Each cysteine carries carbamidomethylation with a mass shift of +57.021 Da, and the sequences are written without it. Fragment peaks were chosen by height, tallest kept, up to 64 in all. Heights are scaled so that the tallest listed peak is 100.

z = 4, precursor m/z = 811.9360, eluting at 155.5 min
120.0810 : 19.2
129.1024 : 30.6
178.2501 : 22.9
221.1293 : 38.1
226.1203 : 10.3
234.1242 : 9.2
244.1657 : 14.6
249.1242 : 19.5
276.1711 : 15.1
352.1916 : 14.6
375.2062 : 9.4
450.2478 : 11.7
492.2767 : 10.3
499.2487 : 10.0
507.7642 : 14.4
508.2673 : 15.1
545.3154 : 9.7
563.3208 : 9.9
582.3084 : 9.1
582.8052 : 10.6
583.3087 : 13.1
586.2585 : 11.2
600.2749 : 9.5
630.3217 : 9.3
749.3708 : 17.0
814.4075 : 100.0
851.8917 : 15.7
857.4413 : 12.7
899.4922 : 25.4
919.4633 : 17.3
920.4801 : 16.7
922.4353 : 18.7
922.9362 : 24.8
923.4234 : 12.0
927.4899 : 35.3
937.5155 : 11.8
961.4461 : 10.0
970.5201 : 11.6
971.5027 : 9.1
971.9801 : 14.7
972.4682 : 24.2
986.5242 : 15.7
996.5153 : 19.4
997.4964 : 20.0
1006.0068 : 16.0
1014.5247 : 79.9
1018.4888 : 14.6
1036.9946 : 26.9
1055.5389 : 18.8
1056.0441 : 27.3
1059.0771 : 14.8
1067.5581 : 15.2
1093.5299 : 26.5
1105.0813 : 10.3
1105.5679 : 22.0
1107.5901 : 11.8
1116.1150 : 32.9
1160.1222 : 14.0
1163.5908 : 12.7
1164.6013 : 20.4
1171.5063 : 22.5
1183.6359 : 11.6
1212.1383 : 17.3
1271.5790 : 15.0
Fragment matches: 244.17 is y2 +KP, 492.28 is y4 +TF, 563.32 is y5 +A, 937.52 is y8 +NFL, 1116.12 is y20++, 814.41 is b7, 927.49 is b8 +I, 1014.52 is b9 +S, 507.76 is b9++, 1006.01 is b18++, 1055.54 is b19++ +V, 1105.08 is b20++ +V, 545.32 is y5-H2O, 920.48 is y8-NH3, 1059.08 is y19-NH3++, 1107.59 is y20-NH3++, 996.52 is b9-H2O, 997.50 is b9-NH3, 499.25 is b9-NH3++, 899.49 is a8, 986.52 is a9, 375.21 is internal-NFL, 120.08 is immonium F, 508.27 is b9++ iso1, 1056.04 is b19++ iso1
Candidates, best first:
1. TIREEGQISPQTDAQLKDVVVNFLATFKP (90%)
Mods: none
Chemical formula: C145H234N38O46
Calculated monoisotopic mass: 3243.7139 Da
Explained intensity: 47%
Bonds covered: 10 of 28
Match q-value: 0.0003
From protein: ATP synthase subunit alpha, mitochondrial (atp-1, Q9XXK1)
Measured neutral mass: 3243.715 Da
Stretches of unproven order: T1-Q7, P10-D18, N22-L24, T26-F27, K28-P29

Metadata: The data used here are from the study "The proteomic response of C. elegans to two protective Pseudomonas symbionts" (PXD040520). Sample source (organism): Caenorhabditis elegans. Experimental condition: material: whole body; genotype: wild type; treatment: Escherichia coli OP50 (control); time: 12 h post L4 (young adult); medium: peptone-free medium plates. The protease here was trypsin. Spectra from Orbitrap Fusion Lumos, fragmentation method HCD.